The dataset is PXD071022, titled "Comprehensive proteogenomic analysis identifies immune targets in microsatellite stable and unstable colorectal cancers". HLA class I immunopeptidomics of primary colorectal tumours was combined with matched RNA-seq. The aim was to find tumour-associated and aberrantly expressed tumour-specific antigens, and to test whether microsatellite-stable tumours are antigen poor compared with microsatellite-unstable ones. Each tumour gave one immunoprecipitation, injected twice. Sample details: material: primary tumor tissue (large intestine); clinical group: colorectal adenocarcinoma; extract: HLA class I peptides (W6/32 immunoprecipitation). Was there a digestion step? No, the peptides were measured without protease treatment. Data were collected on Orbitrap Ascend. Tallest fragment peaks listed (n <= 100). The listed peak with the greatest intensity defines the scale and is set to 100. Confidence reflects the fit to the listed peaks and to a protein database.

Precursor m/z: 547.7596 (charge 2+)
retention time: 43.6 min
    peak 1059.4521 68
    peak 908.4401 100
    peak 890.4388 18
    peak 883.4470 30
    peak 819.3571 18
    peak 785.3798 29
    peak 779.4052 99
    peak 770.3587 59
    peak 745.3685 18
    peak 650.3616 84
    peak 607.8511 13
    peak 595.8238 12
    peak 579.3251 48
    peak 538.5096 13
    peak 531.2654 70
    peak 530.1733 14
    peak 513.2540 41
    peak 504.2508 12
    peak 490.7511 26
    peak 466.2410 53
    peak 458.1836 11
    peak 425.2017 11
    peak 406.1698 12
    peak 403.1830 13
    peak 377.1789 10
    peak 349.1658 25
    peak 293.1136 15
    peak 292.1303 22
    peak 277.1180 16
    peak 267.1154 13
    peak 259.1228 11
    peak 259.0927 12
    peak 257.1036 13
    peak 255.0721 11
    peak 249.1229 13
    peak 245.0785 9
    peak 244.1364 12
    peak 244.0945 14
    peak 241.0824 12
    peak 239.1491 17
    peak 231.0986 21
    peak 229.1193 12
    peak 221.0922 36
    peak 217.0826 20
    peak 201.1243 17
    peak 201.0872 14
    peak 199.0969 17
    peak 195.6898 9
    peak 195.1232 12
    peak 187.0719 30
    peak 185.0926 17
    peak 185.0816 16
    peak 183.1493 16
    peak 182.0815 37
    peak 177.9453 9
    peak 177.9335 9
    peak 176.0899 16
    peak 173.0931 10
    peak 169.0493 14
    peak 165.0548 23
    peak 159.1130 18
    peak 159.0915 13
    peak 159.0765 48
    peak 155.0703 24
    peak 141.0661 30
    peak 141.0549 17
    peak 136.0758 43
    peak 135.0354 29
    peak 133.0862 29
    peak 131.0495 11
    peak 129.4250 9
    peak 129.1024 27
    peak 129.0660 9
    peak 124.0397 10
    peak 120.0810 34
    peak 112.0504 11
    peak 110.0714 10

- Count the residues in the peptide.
  A total of 9 residues.

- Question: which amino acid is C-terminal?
  Tyrosine (Y).

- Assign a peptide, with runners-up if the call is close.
  GEEEALRQY [secure]

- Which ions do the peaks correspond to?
  908.4401: y7
779.4052: y6
650.3616: y5
466.2410: y3
159.0765: a2
579.3251: y4
136.0758: imm Y
182.0815: y1
187.0719: b2
785.3798: b7
292.1303: y2-18
890.4388: y7-18
293.1136: y2-17